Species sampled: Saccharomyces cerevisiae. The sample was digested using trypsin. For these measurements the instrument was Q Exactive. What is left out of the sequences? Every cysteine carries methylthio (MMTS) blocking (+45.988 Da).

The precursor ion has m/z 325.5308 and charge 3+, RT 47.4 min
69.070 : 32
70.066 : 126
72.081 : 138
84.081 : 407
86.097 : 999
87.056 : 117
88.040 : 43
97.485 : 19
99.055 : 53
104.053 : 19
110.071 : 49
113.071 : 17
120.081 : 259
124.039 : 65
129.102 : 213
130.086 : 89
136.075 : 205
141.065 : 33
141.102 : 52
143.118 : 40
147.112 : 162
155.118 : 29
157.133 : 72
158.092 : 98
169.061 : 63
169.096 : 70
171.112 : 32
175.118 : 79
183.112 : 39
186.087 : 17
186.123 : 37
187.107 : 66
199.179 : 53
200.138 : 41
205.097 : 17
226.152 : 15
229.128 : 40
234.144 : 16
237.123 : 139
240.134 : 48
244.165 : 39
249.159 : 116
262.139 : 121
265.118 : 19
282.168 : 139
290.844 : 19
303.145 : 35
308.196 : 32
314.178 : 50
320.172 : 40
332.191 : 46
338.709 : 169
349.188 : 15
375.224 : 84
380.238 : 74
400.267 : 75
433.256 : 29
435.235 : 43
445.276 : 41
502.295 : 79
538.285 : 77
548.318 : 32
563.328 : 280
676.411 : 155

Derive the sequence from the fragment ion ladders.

Precursor m/z 325.5308 at 3+ works out to 973.571 Da neutral mass.

y ions, from the C-terminus, starting at water plus a proton (19.018):
y1 147.112: +128.094 = K
y2 244.165: +97.053 = P
y3 400.267: +156.102 = R
y4 563.328: +163.061 = Y
y5 676.411: +113.083 = L/I
Mass difference, last y ion to MH+: 298.17 = residues left unassigned

Combined: (298.17 Da)LYRPK. These steps give only the mass of each gap. I and L are not distinguished.

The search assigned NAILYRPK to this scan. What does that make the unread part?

- NAI: calculated 298.164, observed 298.17
The peptide's calculated mass is 973.571 Da.

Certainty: 99%
Peak assignments: 86.10 = immonium L/I; 84.08 = immonium K-NH3; 563.33 = y4+; 129.10 = y1-H2O+; 136.08 = immonium Y; 338.71 = y5++; 147.11 = y1+; 676.41 = y5+; 282.17 = y4++; 70.07 = immonium P; 87.06 = a1+; 158.09 = a2+; 130.09 = y1-NH3+; 400.27 = y3+; 169.06 = b2-NH3+; 320.17 = int. YR; 244.17 = y2+; 433.26 = int. LYR; 186.09 = b2+; 226.15 = y2-H2O+